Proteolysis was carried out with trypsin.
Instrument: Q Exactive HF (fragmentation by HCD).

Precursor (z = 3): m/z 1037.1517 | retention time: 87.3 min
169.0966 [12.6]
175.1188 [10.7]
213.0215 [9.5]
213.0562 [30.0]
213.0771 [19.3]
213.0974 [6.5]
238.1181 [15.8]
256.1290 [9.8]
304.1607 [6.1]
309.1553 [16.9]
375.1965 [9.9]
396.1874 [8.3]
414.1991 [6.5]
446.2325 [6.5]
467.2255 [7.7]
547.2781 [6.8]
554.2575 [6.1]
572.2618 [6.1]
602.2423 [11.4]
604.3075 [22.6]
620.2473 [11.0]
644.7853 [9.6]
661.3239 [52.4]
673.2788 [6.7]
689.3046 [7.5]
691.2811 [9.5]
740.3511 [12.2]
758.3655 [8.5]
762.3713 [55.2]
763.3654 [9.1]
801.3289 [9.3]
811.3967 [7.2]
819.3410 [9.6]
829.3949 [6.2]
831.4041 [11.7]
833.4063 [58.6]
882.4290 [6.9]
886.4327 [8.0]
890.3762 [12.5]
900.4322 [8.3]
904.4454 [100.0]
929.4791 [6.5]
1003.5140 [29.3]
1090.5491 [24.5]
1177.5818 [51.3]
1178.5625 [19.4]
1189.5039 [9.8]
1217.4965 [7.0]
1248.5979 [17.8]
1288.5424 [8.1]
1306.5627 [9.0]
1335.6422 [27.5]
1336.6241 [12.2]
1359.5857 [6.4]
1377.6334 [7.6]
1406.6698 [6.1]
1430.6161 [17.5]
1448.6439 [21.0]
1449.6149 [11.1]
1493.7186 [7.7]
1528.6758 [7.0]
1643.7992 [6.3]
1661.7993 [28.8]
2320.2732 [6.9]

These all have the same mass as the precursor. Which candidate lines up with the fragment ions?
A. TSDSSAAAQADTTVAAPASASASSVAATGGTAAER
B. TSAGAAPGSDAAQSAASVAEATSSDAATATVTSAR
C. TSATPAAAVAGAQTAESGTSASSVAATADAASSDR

Choose A, TSDSSAAAQADTTVAAPASASASSVAATGGTAAER. b and y ions with a match: 25 for A, 1 for B and 2 for C.

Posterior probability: 99%
Explained peaks:
m/z 169.0966: int(AP)
m/z 175.1188: y1
m/z 238.1181: int(PAS-18)
m/z 256.1290: int(PAS)
m/z 304.1607: y2
m/z 375.1965: y3
m/z 414.1991: int(PASAS)
m/z 446.2325: y4
m/z 547.2781: y5
m/z 602.2423: b7-18
m/z 604.3075: y6
m/z 620.2473: b7
m/z 661.3239: y7
m/z 673.2788: b8-18
m/z 691.2811: b8
m/z 762.3713: y8
m/z 801.3289: b9-18
m/z 819.3410: b9
m/z 831.4041: y19(2+)
m/z 833.4063: y9
m/z 886.4327: y10-18
m/z 890.3762: b10
m/z 904.4454: y10
m/z 1003.5140: y11
m/z 1090.5491: y12
m/z 1177.5818: y13
m/z 1189.5039: b13-18
m/z 1248.5979: y14
m/z 1288.5424: b14-18
m/z 1306.5627: b14
m/z 1335.6422: y15
m/z 1359.5857: b15-18
m/z 1406.6698: y16
m/z 1430.6161: b16-18
m/z 1448.6439: b16
m/z 1493.7186: y17
m/z 1528.6758: b17-17
m/z 1643.7992: y19-18
m/z 1661.7993: y19